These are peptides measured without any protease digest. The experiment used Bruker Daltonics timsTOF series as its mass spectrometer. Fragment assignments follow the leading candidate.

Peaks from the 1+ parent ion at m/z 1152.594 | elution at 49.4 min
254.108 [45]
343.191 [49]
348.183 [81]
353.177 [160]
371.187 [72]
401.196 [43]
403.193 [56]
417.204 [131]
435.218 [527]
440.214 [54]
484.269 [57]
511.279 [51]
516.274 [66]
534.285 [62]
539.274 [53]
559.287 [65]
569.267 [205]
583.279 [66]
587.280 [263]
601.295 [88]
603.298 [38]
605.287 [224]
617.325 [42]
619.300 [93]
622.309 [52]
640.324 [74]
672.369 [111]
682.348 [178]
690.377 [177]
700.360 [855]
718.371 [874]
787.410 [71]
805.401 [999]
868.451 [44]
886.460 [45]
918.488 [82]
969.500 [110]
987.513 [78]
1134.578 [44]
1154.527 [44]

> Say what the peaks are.
mz,ion
435.218,y4
534.285,y5 +V
805.401,y8 +PSS
918.488,y9 +I
348.183,b3 +SFI
619.300,b6 +PSS
718.371,b7 +V
886.460,b9 +PA
987.513,b10 +T
417.204,y4-H2O
516.274,y5-H2O
603.298,y6-H2O
601.295,b6-H2O
700.360,b7-H2O
868.451,b9-H2O
969.500,b10-H2O
690.377,a7
1134.578,p-H2O
371.187,int PSSV
539.274,int PSSVPA

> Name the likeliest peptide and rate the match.
SFIPSSVPATF
Probability: 99%

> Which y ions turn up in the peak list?
y4, y5, y8 and y9.

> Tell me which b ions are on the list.
b3, b6, b7, b9 and b10.

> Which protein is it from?
AP-2 complex subunit beta (AP2B1, P63010), residues 667 to 677.